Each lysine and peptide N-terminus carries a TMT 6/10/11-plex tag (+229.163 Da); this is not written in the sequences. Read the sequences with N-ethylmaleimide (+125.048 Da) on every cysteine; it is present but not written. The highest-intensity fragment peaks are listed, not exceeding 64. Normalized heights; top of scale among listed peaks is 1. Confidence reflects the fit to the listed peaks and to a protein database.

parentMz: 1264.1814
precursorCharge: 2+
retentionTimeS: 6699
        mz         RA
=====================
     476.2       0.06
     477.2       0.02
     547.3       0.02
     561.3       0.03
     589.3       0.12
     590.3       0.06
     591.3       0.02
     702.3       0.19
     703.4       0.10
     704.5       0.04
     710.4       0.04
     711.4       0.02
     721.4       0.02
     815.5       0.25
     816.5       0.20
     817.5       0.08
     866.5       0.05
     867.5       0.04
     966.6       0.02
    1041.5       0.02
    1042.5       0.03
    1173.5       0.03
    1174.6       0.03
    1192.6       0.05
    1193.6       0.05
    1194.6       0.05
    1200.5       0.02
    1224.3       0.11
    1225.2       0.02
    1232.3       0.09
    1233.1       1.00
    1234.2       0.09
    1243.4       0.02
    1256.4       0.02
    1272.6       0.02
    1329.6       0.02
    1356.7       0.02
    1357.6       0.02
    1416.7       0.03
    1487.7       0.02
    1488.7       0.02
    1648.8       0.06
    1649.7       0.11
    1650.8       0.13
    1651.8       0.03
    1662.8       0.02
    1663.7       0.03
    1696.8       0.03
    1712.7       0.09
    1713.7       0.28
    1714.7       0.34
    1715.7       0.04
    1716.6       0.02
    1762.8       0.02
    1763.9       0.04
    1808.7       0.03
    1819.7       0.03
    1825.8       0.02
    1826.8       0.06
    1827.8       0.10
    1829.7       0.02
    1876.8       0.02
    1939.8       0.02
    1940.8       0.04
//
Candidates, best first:
1. DMIILPEMVGSM(ox)VGVYNGK, 0.80
2. DMIILPEM(ox)VGSMVGVYNGK, 0.20
Same sequence; the site is what is uncertain.
Source protein: Small ribosomal subunit protein uS19 (Rps15, P62843)
Position in protein: 82-100
Species: Mus musculus
Observed mass: 2526.348 Da
Ions assigned for the first candidate:
b5 815.5
b4 702.3
b3 589.3
b4 13C 703.4
y14 1712.7
b3 13C 590.3
b2 476.2
y6 866.5
y4 710.4
a3 561.3
y4 13C 711.4
b7 1041.5
y3 547.3
b2 13C 477.2

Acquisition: Sample source (organism): Mus musculus. The protein sample was treated with trypsin for digestion. Measured on LTQ Orbitrap Velos (CID). Expect fragment mass errors of up to 0.5 m/z.